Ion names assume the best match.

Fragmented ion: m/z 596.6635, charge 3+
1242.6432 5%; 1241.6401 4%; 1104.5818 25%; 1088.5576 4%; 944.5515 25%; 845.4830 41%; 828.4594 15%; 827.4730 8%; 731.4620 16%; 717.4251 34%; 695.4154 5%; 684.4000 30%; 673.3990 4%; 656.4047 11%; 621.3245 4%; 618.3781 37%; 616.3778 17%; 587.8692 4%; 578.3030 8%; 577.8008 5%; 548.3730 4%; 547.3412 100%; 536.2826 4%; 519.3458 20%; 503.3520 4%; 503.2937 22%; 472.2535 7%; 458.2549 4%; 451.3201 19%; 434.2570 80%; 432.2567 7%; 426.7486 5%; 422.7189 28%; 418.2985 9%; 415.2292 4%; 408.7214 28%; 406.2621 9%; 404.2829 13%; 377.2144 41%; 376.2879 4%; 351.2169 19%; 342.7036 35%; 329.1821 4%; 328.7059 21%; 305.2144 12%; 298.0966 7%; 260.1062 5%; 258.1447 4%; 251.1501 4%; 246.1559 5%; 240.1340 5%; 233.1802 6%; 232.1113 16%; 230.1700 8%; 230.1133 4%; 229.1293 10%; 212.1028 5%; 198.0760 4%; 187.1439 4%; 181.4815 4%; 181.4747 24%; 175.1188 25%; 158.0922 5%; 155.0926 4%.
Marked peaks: 158.0922 -> y1-NH3 | 175.1188 -> y1 | 212.1028 -> int(QT-H2O) | 229.1293 -> y2-NH3 | 230.1133 -> int(QT) | 232.1113 -> int(C(cam)V-CO) | 240.1340 -> int(ASV-H2O) | 246.1559 -> y2 | 251.1501 -> int(IH) | 258.1447 -> int(ASV) | 260.1062 -> int(C(cam)V) | 298.0966 -> int(HC(cam)) | 305.2144 -> whole tag | 329.1821 -> int(VQT) | 342.7036 -> b3²⁺ | 406.2621 -> a1 | 415.2292 -> y4-NH3 | 422.7189 -> b4²⁺ | 432.2567 -> y4 | 434.2570 -> b1 | 472.2535 -> b5²⁺ | 503.2937 -> y5 | 519.3458 -> a2 | 536.2826 -> b6²⁺ | 547.3412 -> b2 | 577.8008 -> b7-H2O²⁺ | 616.3778 -> y6 | 621.3245 -> y11²⁺ | 656.4047 -> a3 | 684.4000 -> b3 | 717.4251 -> y7 | 827.4730 -> y8-H2O | 828.4594 -> y8-NH3 | 845.4830 -> y8 | 944.5515 -> y9 | 1104.5818 -> y10 | 1241.6401 -> y11 | 1242.6432 -> y11+i
Peptide matches: {"(tmtpro)-EIHC(cam)VQTIASVAR": "99%"}
Mods: a TMTpro tag on the N-terminus and carbamidomethylation on C4 | Calculated monoisotopic mass: 1786.9684 Da | Mass error: +0.1 ppm | Matched intensity: 68% | Backbone bonds with an ion: 11 of 12 | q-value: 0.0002 | Source protein: GATOR2 complex protein WDR24 (Wdr24, Q8CFJ9) | Location: 244-256 | Species: Mus musculus | Measured neutral mass: 1786.969 Da

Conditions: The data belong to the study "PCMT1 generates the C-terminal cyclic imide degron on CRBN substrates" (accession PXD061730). The study covers Homo sapiens and Mus musculus. Sample conditions: run type: fraction series; material: hippocampus; tmt channels: wild type and Crbn knockout mice (4 each); fraction: 10. The sample was digested using trypsin. Which instrument and fragmentation? Orbitrap Eclipse and HCD.